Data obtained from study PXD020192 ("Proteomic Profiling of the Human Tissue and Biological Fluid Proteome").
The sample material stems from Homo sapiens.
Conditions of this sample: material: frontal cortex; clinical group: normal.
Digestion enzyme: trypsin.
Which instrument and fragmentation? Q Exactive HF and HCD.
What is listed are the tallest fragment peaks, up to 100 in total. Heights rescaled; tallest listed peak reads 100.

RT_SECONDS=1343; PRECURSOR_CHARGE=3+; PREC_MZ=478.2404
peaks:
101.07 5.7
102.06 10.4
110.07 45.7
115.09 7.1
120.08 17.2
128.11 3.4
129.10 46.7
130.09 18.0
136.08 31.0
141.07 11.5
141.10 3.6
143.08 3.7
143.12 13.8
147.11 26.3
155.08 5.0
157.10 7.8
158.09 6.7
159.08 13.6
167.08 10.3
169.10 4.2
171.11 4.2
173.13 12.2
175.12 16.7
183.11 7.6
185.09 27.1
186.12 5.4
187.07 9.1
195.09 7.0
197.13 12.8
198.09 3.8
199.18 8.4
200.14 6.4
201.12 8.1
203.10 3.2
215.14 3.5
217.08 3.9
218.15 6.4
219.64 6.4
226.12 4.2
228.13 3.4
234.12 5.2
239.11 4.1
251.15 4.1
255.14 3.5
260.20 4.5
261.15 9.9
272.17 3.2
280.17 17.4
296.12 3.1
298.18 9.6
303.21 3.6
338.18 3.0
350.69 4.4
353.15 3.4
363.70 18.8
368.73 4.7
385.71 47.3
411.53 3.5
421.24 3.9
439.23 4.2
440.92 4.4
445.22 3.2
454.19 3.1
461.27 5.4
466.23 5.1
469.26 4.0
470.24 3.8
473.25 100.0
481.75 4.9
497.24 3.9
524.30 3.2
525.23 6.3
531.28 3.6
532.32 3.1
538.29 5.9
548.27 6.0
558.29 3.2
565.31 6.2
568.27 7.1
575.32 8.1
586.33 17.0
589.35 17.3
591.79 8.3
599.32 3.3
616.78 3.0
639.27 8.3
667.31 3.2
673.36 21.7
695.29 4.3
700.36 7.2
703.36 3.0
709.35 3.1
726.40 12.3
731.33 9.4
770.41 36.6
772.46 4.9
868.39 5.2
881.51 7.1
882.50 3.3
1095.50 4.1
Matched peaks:
y1+ +R: 175.12
y3+ +TY: 439.23
y4+ +E: 568.27
y5+ +Y: 731.33
y6+ +H: 868.39
y9++ +HNI: 616.78
y9+++: 411.53
y10++ +T: 667.31
y10+++: 445.22
b2+ +VT: 201.12
b3+ +H: 338.18
b5+ +NI: 565.31
b9+: 1095.50
b9++: 548.27
y1-NH3+: 158.09
b2-H2O+: 183.11
a2+: 173.13
immonium E: 102.06
immonium H: 110.07
immonium Y: 136.08
Putative peptide: VTHNIHYETYR
Assignment confidence: highly likely, 90%
Runners-up: none close
Calculated mass: 1431.6895 Da
Explained intensity: 20%
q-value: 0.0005
Protein: Neuronal-specific septin-3 (SEPTIN3, Q9UH03)
Location: 315-325
Neutral mass: 1431.699 Da
Cleavage: one end was not made by the enzyme